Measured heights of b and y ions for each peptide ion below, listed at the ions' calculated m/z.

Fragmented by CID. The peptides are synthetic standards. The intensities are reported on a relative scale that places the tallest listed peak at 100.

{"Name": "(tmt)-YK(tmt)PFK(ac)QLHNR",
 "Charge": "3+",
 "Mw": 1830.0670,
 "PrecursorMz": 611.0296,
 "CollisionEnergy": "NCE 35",
 "ions": [[1405.861, 3, "b7"], [1081.590, 23, "y8"], [994.613, 1, "b4"], [984.537, 2, "y7"], [847.544, 2, "b3"], [837.469, 100, "y6"], [828.985, 55, "b9 2+"], [771.964, 16, "b8 2+"], [750.491, 13, "b2"], [719.928, 14, "y9 2+"], [703.434, 34, "b7 2+"], [667.363, 12, "y5"], [646.892, 25, "b6 2+"], [582.863, 21, "b5 2+"], [541.299, 10, "y8 2+"], [539.305, 11, "y4"], [497.810, 13, "b4 2+"], [492.772, 2, "y7 2+"], [426.221, 8, "y3"], [424.276, 3, "b3 2+"], [419.238, 2, "y6 2+"], [393.234, 12, "b1"], [375.749, 63, "b2 2+"], [289.162, 6, "y2"], [213.614, 1, "y3 2+"], [175.119, 3, "y1"]]}

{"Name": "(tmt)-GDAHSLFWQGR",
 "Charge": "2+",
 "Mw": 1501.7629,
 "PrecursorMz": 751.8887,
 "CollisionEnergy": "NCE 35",
 "ions": [[1328.658, 20, "b10"], [1271.637, 7, "b9"], [1216.586, 5, "y10"], [1143.578, 17, "b8"], [1101.559, 100, "y9"], [1030.522, 29, "y8"], [957.499, 32, "b7"], [893.463, 32, "y7"], [810.431, 22, "b6"], [806.431, 17, "y6"], [697.347, 20, "b5"], [693.347, 24, "y5"], [664.833, 15, "b10 2+"], [636.322, 22, "b9 2+"], [610.315, 27, "b4"], [608.797, 2, "y10 2+"], [572.293, 5, "b8 2+"], [546.278, 27, "y4"], [515.765, 2, "y8 2+"], [479.253, 17, "b7 2+"], [473.256, 17, "b3"], [405.719, 7, "b6 2+"], [403.719, 7, "y6 2+"], [402.219, 95, "b2"], [360.199, 5, "y3"], [349.177, 5, "b5 2+"], [287.192, 7, "b1"]]}

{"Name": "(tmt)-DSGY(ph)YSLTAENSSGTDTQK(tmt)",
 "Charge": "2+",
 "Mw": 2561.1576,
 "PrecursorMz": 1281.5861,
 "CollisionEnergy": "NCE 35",
 "ions": [[1957.790, 43, "b16"], [1842.763, 3, "b15"], [1830.892, 18, "y15"], [1741.716, 4, "b14"], [1684.694, 2, "b13"], [1667.828, 32, "y14"], [1597.662, 6, "b12"], [1580.797, 21, "y13"], [1510.630, 30, "b11"], [1467.712, 57, "y12"], [1396.587, 42, "b10"], [1366.665, 53, "y11"], [1295.628, 26, "y10"], [1267.545, 4, "b9"], [1196.507, 26, "b8"], [1166.585, 55, "y9"], [1109.491, 7, "y18 2+"], [1095.460, 20, "b7"], [1052.542, 45, "y8"], [1037.464, 5, "y16 2+"], [982.376, 12, "b6"], [965.510, 36, "y7"], [895.344, 26, "b5"], [878.478, 32, "y6"], [834.418, 3, "y14 2+"], [821.457, 10, "y5"], [734.360, 2, "y12 2+"], [732.280, 19, "b4"], [720.409, 18, "y4"], [648.317, 2, "y10 2+"], [605.382, 100, "y3"], [504.334, 5, "y2"], [489.251, 5, "b3"], [432.229, 9, "b2"], [376.276, 11, "y1"]]}

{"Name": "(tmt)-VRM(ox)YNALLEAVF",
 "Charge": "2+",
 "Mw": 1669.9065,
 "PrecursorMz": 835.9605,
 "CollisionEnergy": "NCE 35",
 "ions": [[1406.766, 3, "b10"], [1342.682, 2, "y11"], [1335.729, 2, "b9"], [1206.687, 3, "b8"], [1093.603, 3, "b7"], [980.518, 1, "b6"], [795.438, 4, "b4"], [762.440, 4, "y7"], [753.421, 71, "b11 2+"], [703.887, 100, "b10 2+"], [671.845, 23, "y11 2+"], [668.368, 38, "b9 2+"], [603.847, 9, "b8 2+"], [547.305, 5, "b7 2+"], [490.763, 2, "b6 2+"]]}

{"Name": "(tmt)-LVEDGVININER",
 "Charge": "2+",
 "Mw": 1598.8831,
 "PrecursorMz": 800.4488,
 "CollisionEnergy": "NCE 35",
 "ions": [[1425.779, 9, "b11"], [1296.736, 3, "b10"], [1257.643, 24, "y11"], [1182.693, 6, "b9"], [1158.575, 18, "y10"], [1069.609, 12, "b8"], [1029.532, 18, "y9"], [955.566, 13, "b7"], [914.505, 100, "y8"], [857.484, 3, "y7"], [842.482, 21, "b6"], [758.416, 9, "y6"], [743.414, 9, "b5"], [686.392, 82, "b4"], [645.331, 7, "y5"], [571.365, 14, "b3"], [531.289, 3, "y4"], [442.323, 11, "b2"], [418.204, 2, "y3"], [343.254, 16, "b1"]]}